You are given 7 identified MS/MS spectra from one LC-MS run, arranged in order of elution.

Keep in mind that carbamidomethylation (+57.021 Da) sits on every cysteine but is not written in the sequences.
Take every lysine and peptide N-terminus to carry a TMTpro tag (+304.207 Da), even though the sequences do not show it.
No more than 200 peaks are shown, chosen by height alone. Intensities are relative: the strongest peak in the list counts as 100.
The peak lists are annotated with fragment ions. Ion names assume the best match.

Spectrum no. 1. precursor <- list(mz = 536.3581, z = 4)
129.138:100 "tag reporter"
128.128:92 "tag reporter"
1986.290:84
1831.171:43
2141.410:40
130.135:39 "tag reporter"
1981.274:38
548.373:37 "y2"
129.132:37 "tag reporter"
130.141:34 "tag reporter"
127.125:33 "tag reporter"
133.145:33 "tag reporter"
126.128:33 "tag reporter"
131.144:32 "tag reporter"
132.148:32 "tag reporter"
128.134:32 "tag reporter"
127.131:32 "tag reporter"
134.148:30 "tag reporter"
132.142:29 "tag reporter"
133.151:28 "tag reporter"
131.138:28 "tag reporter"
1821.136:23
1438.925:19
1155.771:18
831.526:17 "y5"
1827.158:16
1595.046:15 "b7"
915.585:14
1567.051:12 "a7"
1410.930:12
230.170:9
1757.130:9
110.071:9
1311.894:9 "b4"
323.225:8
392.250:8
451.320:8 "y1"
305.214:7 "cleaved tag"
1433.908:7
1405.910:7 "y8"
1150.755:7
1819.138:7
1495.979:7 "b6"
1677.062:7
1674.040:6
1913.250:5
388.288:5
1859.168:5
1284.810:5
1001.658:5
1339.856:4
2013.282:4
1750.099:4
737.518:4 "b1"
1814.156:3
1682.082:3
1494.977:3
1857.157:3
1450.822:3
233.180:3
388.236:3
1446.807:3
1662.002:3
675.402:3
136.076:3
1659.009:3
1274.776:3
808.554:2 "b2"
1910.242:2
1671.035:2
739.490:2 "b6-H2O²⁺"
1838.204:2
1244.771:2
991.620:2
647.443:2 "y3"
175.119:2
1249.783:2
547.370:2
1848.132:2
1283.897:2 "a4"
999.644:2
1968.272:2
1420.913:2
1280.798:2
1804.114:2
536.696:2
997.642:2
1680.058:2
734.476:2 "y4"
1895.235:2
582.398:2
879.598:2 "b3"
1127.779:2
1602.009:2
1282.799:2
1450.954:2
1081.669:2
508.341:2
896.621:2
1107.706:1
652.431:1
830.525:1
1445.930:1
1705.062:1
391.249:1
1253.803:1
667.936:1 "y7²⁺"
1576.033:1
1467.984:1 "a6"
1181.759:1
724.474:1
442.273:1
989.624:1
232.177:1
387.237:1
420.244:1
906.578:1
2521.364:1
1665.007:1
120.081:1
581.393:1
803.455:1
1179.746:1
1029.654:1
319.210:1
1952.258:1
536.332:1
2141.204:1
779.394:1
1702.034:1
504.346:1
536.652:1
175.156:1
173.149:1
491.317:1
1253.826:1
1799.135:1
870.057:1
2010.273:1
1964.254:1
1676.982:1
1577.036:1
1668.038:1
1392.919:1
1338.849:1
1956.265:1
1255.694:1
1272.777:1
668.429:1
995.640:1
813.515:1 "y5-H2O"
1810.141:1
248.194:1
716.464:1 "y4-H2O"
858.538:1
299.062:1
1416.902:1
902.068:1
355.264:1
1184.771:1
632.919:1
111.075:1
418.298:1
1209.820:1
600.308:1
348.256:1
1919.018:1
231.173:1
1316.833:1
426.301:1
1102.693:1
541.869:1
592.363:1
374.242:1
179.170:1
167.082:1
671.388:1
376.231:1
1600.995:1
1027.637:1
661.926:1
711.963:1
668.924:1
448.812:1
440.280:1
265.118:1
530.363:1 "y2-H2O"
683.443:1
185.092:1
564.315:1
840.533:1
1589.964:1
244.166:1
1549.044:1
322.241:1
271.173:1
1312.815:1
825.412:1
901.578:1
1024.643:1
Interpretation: KAAKPSVPK
Probability correct: 99%
Other contenders: none
Modified residues: only the fixed ones
Calculated mass: 2141.4042 Da
Backbone bonds with an ion: 8 of 8

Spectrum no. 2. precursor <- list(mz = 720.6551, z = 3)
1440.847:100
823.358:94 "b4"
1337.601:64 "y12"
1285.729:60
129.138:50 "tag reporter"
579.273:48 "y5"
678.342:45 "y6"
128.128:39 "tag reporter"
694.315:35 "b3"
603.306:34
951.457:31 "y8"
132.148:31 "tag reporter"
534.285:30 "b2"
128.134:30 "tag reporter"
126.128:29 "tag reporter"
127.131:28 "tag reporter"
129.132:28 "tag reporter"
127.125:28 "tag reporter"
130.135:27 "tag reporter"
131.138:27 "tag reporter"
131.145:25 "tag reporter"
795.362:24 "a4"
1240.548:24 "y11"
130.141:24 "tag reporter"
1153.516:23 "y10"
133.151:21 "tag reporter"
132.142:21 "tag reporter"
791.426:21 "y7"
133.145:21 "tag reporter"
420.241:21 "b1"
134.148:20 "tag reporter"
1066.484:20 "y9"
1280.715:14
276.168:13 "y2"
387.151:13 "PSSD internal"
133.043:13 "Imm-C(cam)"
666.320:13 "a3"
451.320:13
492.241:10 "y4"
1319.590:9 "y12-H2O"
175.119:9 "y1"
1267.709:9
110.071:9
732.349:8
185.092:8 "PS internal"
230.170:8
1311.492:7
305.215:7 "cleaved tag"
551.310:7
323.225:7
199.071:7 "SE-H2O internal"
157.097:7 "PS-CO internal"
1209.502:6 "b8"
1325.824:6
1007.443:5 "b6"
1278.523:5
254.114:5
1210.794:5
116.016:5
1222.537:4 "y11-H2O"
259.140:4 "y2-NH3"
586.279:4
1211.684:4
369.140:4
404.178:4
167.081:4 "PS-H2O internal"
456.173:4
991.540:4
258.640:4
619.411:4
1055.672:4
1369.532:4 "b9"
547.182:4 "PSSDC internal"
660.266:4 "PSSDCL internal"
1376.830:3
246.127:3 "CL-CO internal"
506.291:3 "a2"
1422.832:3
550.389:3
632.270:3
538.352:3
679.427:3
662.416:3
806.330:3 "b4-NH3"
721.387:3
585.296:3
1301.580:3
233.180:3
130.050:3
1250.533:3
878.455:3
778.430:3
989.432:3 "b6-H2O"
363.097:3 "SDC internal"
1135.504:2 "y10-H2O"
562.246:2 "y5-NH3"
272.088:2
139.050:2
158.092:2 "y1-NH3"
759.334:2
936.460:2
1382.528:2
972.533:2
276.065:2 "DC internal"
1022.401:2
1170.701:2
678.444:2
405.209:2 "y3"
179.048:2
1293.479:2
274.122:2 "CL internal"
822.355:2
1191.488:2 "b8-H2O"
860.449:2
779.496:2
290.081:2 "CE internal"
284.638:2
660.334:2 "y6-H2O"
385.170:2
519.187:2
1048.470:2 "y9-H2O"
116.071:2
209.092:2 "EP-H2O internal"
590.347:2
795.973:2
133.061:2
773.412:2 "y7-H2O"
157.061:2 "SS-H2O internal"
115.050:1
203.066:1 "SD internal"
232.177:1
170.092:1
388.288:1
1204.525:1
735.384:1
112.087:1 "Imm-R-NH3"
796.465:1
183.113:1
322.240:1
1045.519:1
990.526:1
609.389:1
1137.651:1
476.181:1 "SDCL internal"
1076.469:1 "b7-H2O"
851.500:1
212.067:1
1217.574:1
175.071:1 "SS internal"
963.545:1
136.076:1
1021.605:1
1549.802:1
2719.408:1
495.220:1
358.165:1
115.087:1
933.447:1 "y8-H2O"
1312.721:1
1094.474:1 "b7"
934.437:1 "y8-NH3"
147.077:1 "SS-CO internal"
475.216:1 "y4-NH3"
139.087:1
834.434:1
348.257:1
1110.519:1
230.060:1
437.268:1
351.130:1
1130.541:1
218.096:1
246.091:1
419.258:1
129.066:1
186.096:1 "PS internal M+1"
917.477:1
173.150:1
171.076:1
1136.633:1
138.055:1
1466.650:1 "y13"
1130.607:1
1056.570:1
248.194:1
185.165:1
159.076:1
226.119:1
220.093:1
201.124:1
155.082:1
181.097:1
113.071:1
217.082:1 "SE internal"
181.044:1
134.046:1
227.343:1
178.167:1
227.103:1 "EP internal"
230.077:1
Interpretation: DNCEPSSDCLVSSETR
Probability correct: 99%
Other contenders: none
Modified residues: only the fixed ones
Calculated mass: 2158.9432 Da
Backbone bonds with an ion: 15 of 15

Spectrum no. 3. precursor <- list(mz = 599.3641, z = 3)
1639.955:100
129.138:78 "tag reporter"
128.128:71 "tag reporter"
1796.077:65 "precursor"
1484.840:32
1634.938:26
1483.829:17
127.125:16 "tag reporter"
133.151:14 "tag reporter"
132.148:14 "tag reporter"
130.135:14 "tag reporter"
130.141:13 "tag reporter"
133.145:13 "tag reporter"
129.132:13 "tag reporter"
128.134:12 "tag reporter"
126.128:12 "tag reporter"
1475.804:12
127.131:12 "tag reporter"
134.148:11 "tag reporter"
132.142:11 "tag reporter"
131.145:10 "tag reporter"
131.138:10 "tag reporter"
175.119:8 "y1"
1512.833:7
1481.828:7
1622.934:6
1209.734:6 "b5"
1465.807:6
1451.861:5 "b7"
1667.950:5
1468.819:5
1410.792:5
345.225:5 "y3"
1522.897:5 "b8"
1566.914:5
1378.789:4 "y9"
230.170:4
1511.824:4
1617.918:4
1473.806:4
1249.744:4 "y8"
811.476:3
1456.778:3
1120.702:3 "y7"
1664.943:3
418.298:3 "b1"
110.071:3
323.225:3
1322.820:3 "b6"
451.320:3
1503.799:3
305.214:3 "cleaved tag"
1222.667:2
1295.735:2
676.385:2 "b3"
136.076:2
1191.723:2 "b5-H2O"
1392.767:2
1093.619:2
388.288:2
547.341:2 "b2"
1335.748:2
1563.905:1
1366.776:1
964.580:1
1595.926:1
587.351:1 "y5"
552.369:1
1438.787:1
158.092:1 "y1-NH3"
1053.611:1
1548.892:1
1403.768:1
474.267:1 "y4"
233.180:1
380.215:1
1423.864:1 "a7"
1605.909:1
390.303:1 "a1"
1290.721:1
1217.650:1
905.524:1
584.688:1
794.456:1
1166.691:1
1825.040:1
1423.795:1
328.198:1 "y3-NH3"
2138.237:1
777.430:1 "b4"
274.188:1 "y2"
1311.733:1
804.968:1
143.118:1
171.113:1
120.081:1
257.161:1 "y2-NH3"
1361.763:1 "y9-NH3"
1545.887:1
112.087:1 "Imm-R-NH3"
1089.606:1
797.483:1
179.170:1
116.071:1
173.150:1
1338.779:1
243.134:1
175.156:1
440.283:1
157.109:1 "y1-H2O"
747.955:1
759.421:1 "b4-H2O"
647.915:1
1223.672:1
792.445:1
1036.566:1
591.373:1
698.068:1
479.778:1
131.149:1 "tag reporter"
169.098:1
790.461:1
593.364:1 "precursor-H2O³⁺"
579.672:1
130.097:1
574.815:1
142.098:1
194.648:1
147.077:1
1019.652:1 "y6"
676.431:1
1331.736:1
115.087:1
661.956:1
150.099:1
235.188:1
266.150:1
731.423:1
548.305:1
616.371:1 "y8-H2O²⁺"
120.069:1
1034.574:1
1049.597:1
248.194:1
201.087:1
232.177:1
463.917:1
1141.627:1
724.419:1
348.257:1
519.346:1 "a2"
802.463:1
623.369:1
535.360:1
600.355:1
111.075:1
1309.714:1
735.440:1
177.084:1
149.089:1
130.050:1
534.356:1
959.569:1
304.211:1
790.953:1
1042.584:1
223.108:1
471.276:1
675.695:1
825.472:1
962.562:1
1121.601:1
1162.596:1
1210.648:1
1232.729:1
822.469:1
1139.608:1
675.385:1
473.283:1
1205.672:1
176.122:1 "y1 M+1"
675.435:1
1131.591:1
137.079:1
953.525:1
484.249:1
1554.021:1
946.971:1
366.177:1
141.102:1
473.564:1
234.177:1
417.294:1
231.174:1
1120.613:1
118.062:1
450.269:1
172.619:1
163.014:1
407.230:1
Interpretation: LEETKLEAVR
Probability correct: 90%
Other contenders: none
Modified residues: only the fixed ones
Calculated mass: 1795.0700 Da
Backbone bonds with an ion: 9 of 9

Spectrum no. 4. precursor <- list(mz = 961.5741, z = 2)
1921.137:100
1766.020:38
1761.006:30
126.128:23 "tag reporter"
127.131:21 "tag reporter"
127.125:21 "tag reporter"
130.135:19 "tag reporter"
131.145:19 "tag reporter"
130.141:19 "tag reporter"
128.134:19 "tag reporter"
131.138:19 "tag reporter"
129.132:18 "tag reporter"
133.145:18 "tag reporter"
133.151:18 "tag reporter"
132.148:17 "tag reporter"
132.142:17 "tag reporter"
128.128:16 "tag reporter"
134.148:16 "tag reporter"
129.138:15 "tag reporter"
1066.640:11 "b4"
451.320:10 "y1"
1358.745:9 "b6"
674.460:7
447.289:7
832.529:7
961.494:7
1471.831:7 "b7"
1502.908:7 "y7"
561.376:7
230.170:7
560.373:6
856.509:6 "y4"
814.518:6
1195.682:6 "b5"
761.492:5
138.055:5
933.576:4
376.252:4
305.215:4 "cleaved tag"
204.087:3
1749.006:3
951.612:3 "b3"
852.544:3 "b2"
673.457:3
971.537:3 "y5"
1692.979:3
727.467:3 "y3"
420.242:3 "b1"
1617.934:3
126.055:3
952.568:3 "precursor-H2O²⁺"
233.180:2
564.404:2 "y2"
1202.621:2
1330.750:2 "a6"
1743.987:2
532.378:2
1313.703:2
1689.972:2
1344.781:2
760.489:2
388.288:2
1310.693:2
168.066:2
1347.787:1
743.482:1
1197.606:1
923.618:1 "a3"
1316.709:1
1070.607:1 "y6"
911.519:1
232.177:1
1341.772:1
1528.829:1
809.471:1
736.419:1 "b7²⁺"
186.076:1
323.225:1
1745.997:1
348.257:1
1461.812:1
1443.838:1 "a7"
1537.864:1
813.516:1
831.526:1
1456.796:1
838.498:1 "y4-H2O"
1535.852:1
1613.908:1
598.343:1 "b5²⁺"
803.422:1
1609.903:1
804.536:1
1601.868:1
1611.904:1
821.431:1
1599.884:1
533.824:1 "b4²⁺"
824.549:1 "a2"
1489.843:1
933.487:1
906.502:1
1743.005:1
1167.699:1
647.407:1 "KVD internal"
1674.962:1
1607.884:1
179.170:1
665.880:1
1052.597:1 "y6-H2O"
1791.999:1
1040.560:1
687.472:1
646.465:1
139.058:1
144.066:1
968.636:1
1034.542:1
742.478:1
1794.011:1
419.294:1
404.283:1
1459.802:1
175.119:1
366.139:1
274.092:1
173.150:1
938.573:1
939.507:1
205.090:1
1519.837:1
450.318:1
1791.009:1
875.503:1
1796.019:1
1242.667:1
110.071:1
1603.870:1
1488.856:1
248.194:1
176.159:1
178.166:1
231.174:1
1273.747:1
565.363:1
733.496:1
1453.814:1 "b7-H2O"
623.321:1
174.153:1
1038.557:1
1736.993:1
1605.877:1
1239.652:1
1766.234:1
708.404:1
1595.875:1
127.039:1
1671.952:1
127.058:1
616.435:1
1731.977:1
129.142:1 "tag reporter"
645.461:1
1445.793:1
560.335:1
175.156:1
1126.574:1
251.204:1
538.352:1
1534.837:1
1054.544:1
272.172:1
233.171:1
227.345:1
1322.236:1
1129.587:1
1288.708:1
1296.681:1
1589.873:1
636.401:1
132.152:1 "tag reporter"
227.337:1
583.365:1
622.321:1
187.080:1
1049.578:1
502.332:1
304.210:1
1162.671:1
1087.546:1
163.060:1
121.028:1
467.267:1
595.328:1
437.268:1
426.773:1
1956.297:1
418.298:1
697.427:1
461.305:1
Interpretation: DKVDEYIK
Probability correct: 99%
Other contenders: none
Modified residues: only the fixed ones
Calculated mass: 1921.1342 Da
Backbone bonds with an ion: 7 of 7

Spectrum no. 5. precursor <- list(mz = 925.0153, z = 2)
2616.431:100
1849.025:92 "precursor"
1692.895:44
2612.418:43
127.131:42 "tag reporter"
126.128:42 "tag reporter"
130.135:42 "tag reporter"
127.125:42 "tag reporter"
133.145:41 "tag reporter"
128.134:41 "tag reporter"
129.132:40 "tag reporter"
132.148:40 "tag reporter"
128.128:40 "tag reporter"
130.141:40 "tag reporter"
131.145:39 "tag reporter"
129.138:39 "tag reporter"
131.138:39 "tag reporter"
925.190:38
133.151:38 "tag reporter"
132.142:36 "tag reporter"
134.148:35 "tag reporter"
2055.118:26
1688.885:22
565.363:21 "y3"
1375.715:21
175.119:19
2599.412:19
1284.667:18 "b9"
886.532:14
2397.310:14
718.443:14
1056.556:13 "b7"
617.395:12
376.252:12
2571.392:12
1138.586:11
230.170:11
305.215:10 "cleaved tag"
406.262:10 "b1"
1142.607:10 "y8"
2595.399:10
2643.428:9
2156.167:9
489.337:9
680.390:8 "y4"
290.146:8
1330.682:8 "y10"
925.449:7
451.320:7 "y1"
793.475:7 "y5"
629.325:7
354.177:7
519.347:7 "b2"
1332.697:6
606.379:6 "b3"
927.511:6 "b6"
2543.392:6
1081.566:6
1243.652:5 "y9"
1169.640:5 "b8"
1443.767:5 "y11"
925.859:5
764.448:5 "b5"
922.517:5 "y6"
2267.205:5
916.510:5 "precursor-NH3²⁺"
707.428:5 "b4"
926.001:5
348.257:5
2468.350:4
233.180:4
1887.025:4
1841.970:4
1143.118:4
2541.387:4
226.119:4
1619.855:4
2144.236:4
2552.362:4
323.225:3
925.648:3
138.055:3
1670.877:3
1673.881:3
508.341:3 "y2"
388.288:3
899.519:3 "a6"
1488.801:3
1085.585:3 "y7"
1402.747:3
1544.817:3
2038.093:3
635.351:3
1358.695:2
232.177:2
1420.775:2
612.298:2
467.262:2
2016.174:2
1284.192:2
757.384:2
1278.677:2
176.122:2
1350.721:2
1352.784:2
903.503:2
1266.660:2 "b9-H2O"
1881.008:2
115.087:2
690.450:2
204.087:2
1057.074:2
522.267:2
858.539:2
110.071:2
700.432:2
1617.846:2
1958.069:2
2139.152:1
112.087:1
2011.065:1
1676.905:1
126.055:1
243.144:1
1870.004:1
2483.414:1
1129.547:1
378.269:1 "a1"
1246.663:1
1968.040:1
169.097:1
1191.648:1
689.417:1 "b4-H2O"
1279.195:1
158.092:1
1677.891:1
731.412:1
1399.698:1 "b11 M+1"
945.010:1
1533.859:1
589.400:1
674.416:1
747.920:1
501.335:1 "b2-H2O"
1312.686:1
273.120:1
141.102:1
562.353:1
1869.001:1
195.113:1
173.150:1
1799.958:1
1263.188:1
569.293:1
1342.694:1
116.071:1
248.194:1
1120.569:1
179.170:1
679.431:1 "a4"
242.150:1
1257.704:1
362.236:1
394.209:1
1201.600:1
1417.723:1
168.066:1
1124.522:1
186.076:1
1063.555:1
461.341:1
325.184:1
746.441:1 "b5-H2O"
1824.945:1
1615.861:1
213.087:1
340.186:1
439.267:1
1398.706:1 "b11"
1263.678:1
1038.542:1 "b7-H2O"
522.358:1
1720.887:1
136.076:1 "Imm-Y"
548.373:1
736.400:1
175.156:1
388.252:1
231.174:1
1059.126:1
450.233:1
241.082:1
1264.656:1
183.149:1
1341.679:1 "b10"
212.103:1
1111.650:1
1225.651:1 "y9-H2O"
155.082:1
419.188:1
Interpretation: TLSTGYEIDGGK
Probability correct: 99%
Other contenders: none
Modified residues: only the fixed ones
Calculated mass: 1848.0126 Da
Backbone bonds with an ion: 11 of 11

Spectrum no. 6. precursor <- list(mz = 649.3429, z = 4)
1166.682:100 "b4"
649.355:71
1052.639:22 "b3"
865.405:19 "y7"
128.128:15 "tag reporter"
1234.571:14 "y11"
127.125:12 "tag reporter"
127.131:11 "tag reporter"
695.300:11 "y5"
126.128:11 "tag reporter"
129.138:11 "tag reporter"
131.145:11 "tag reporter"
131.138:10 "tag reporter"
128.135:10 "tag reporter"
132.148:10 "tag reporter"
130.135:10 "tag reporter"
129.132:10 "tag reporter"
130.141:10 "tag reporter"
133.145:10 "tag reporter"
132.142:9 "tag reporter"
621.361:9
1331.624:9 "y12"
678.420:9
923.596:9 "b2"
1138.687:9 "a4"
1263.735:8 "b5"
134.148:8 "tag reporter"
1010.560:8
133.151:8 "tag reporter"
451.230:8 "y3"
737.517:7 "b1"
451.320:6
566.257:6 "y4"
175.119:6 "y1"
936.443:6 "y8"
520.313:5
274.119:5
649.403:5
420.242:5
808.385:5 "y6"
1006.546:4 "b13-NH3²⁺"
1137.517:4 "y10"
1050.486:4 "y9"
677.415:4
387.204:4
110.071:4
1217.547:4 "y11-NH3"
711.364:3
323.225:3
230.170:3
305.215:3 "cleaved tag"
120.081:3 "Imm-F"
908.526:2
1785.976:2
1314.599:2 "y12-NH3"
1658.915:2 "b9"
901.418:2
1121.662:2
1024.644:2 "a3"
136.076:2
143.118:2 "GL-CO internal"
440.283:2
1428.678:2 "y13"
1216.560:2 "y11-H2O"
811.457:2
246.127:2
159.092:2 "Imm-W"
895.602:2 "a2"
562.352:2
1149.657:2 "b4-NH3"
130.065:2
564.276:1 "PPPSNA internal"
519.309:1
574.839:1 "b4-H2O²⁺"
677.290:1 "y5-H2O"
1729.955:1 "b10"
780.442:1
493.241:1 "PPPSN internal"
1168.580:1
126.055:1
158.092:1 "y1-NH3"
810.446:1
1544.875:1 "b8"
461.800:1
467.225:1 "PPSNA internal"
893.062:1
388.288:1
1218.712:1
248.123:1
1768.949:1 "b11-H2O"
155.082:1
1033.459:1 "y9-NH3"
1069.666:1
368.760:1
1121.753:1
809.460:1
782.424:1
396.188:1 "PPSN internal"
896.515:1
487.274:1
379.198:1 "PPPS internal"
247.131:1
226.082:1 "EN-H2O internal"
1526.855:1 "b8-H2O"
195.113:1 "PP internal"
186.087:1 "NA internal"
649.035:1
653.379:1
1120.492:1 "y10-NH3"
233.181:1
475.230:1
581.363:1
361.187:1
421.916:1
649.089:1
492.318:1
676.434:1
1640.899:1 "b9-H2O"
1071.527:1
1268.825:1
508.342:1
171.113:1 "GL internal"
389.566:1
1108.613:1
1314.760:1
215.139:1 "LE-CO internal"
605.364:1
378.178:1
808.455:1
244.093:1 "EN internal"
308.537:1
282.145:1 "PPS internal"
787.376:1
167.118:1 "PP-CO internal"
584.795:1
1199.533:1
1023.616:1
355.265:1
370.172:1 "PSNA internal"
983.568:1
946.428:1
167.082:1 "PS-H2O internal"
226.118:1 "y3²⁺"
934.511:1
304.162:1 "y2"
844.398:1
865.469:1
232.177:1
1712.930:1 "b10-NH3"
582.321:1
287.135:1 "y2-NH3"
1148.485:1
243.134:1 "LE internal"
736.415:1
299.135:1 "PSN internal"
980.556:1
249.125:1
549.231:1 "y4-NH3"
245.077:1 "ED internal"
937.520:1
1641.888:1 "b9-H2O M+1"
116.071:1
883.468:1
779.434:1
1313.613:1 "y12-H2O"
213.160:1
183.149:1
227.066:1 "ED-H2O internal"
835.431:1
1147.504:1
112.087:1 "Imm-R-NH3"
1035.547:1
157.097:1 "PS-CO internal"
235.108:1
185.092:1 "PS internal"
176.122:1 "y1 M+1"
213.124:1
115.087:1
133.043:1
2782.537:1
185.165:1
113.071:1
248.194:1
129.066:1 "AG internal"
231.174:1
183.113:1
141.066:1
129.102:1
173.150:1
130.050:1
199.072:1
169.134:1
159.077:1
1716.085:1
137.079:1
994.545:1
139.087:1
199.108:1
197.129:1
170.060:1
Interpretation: KWENPPPSNAGLEDFER
Probability correct: 99%
Other contenders: none
Modified residues: only the fixed ones
Calculated mass: 2593.3422 Da
Backbone bonds with an ion: 16 of 16

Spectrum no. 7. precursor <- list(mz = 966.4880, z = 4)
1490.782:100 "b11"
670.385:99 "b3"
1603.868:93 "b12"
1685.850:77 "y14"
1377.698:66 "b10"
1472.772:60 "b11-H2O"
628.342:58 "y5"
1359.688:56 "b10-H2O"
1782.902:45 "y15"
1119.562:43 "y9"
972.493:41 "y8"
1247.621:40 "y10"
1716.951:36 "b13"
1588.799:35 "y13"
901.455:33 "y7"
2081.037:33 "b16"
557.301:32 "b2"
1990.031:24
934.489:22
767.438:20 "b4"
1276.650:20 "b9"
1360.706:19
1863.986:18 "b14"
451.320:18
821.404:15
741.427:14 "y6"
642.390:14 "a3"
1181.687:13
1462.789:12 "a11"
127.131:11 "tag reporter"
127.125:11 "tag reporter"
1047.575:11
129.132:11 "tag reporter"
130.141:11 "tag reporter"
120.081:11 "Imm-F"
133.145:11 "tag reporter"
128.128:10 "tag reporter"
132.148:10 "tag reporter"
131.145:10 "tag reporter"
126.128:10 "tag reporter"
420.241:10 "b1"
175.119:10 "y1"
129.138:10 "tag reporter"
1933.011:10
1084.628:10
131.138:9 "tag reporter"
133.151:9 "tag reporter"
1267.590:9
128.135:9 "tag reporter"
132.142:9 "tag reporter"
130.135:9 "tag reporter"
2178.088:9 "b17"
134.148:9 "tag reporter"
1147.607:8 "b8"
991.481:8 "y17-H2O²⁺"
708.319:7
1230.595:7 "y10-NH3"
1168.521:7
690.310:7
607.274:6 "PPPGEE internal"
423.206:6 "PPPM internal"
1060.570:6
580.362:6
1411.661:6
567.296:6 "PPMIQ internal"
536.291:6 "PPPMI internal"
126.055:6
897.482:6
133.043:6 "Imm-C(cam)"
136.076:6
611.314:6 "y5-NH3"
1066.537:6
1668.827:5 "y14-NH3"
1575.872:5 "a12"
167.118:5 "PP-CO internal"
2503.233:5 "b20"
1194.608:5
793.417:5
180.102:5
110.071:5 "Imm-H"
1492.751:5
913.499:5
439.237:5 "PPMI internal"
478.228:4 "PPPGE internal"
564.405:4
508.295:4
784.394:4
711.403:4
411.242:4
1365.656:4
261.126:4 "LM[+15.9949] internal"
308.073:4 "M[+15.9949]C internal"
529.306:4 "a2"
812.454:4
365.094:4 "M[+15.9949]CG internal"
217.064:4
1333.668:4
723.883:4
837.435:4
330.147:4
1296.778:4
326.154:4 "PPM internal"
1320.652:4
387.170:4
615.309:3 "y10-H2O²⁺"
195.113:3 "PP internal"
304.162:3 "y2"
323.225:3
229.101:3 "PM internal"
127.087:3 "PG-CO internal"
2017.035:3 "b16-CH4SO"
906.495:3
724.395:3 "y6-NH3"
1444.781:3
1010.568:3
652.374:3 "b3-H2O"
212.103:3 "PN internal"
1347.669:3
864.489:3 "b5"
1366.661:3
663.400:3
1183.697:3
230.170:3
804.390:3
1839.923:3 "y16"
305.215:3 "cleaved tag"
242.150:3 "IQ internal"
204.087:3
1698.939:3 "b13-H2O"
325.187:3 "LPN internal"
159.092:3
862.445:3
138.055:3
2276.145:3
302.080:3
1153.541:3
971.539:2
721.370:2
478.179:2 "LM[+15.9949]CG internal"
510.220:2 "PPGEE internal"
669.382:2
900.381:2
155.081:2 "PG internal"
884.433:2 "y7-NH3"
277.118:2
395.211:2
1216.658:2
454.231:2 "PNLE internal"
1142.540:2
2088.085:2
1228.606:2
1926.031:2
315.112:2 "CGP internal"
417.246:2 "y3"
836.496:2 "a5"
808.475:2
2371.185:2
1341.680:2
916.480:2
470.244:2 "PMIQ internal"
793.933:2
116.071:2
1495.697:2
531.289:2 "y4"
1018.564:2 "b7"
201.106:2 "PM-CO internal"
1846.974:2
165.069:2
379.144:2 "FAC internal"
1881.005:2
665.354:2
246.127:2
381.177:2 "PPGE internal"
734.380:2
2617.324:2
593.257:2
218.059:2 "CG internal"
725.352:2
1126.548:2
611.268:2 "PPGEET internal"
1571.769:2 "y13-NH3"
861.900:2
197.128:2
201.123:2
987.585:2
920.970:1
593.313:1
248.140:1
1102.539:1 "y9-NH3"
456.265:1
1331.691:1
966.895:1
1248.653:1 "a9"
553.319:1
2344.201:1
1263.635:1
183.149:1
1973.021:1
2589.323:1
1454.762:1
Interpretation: DHLPPPGEETLILM[+15.9949]CGPPPMIQFACLPNLER
Probability correct: 99%
Other contenders: none
Modified residues: oxidation on M14
Calculated mass: 3861.9251 Da
Backbone bonds with an ion: 28 of 30

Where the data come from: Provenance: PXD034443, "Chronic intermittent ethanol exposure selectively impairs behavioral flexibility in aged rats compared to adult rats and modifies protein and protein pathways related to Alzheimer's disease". Material from Rattus norvegicus was analysed. Sample details: material: hippocampus; time: young adult (8 weeks old at start); tmt mix: ethanol gavage and water gavage rats; fraction: 1. Proteins were subjected to digestion with trypsin. The instrument used was Q Exactive HF.